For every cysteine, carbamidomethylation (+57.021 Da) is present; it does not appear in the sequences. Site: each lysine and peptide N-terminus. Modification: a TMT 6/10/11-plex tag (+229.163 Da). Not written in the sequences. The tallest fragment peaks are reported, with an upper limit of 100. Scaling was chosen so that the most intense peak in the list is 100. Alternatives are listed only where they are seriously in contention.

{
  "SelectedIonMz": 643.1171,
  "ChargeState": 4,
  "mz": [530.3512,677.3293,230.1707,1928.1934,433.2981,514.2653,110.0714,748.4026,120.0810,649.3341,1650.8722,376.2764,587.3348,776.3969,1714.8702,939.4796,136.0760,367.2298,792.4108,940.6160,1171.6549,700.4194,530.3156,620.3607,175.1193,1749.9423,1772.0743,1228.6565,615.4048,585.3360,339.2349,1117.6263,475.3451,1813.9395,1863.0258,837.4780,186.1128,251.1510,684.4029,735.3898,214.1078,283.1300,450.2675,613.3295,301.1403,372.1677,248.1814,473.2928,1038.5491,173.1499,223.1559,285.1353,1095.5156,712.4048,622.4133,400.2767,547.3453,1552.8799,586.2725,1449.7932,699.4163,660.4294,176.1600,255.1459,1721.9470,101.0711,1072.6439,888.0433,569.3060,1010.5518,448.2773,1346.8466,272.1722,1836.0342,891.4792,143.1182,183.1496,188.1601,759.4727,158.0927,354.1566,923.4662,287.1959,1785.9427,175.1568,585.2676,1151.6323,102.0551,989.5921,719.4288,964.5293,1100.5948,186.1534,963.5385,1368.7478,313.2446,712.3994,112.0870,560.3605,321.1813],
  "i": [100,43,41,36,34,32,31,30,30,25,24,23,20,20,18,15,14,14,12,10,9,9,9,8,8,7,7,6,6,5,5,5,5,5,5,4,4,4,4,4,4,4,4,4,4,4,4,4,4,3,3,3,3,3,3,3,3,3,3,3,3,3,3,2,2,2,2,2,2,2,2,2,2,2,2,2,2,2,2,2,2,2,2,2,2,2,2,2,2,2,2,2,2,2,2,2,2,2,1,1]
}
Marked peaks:
376.2764	y1 +K
433.2981	y2 +G
530.3512	y3 +P
367.2298	b1 +H
514.2653	b2 +M(ox)
677.3293	b3 +Y
776.3969	b4 +V
923.4662	b5 +F
1095.5156	b7 +GD
1714.8702	b10 +FKD
1813.9395	b11 +V
450.2675	b2-CH4SO
613.3295	b3-CH4SO
712.3994	b4-CH4SO
1650.8722	b10-CH4SO
1749.9423	b11-CH4SO
1863.0258	b12-CH4SO
339.2349	a1
649.3341	a3
748.4026	a4
1785.9427	a11
473.2928	internal-KD
620.3607	internal-DFK
719.4288	internal-FKDV
735.3898	internal-DFKD
110.0714	H immonium
120.0810	F immonium
136.0760	Y immonium
230.1707	tag ion
Candidates:
  HM(ox)YVFGDFKDVLIPGK (99%)
Mods: oxidation on M2 | Formula: C113[13C]12H192N23[15N]3O29S | Theoretical neutral mass: 2568.4383 Da | Share of listed intensity explained: 64% | Backbone bonds with an ion: 11 of 15 | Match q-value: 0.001 | Protein: Endoplasmic reticulum resident protein 44 (ERP44, Q9BS26) | Protein positions: 328-343 | Species: Homo sapiens | Residues whose order the peaks leave open: G6-D7, F8-D10

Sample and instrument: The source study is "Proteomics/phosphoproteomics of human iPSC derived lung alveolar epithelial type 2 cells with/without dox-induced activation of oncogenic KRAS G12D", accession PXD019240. The biological material was derived from Homo sapiens. Experimental condition: strain: iPSC line with NKX2-1 GFP and SFTPC tdTomato reporters; material: iPSC-derived alveolar epithelial type 2 cells; genotype: doxycycline-inducible KRAS G12D in AAVS1; extract: whole proteome; tmt mix: doxycycline vs vehicle. Proteins were cut into peptides with trypsin. Note that the instrument was Q Exactive HF-X. Multiply charged fragments may be listed at their singly charged m/z, since the data were charge-deconvoluted.